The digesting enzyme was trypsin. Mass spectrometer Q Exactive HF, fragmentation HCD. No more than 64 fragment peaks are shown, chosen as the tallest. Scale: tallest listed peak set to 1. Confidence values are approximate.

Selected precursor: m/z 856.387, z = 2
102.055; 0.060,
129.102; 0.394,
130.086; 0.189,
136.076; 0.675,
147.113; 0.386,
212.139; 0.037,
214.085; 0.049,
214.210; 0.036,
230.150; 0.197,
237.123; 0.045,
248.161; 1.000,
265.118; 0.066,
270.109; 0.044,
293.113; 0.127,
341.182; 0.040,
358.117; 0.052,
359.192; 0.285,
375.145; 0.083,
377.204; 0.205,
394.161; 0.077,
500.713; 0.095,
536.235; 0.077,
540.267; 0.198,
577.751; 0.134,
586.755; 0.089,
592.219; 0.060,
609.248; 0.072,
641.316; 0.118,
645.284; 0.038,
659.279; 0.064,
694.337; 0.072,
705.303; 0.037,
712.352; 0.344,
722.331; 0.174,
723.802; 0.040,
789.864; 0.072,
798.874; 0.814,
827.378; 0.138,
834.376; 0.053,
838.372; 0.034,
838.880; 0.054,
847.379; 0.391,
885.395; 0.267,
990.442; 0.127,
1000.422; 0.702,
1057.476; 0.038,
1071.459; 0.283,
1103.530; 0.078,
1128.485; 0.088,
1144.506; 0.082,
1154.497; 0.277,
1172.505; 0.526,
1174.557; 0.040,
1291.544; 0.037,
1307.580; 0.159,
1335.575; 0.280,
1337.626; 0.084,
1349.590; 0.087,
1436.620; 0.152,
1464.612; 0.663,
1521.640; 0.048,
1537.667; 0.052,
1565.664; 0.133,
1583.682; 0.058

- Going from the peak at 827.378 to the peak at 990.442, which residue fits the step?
  The gap comes to 163.064. The residue that fits is tyrosine (Y), residue mass 163.063.

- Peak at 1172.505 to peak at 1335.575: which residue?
  The difference is 163.070, which corresponds to tyrosine (Y), residue mass 163.063.

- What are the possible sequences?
  1. DCRYALYDATYETK (secure)

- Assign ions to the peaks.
  248.161 y2, 798.874 y13^2+, 1000.422 b8, 136.076 imm(Y), 1464.612 b12, 1172.505 b10, 129.102 y1-H2O, 847.379 parent-H2O^2+, 147.113 y1, 712.352 y6, 359.192 y3-H2O, 1071.459 b9, 1335.575 b11, 1154.497 b10-H2O, 885.395 b7, 377.204 y3, 540.267 y4, 230.150 y2-H2O, 130.086 y1-NH3, 722.331 b6, 1307.580 a11, 1436.620 a12, 827.378 y7, 577.751 b10-H2O^2+, 1565.664 b13, 293.113 int. YE, 990.442 y8, 641.316 y5, 500.713 b8^2+, 586.755 b10^2+, 1337.626 y11, 375.145 b3, 1144.506 a10, 1103.530 y9, 394.161 int. TYE, 536.235 b9^2+, 694.337 y6-H2O, 609.248 b5, 789.864 y13-H2O^2+, 265.118 int. TY, 659.279 b11-H2O^2+, 592.219 b5-NH3, 102.055 imm(E), 358.117 b3-NH3, 1537.667 a13, 237.123 int. TY-CO, 723.802 b12-H2O^2+, 1174.557 y10, 705.303 b6-NH3

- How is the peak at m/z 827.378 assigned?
  Ion y7 is the peak at m/z 827.378: the last 7 residues (DATYETK), charge 1+.

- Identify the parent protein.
  Cofilin-1 (Cfl1, P18760), residues 79 to 92; the same sequence is also encoded elsewhere (other genes: 1).